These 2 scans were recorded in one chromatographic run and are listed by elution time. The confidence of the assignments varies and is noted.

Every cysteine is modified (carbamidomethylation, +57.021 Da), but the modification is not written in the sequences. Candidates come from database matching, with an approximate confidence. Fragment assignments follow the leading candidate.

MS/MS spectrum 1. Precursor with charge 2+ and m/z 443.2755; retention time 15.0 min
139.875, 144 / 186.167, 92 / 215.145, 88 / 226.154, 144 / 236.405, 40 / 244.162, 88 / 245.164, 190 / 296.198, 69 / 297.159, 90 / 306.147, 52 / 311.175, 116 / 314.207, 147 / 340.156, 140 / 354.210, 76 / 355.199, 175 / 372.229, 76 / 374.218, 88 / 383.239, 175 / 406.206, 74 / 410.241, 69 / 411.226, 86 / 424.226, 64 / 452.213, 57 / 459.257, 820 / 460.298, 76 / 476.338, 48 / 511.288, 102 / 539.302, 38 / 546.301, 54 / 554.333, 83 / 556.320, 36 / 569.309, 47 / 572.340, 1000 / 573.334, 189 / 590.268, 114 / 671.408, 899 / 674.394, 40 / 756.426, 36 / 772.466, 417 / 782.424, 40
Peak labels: none made
Peptide call: unknown

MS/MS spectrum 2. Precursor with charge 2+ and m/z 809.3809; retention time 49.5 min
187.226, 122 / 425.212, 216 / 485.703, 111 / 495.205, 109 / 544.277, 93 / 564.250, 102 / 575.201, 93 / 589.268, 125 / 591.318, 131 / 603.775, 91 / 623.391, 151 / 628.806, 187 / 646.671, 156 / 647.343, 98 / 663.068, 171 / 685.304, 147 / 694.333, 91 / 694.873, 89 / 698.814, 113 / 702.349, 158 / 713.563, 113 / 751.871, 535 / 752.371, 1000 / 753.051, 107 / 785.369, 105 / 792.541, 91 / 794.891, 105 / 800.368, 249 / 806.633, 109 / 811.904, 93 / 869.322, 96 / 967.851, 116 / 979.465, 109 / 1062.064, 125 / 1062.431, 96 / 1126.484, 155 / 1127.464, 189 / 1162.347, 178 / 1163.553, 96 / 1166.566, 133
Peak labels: none made
Peptide call: no peptide assigned

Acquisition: Organism: Ovis aries. enzyme=trypsin. The experiment used timsTOF Pro as its mass spectrometer.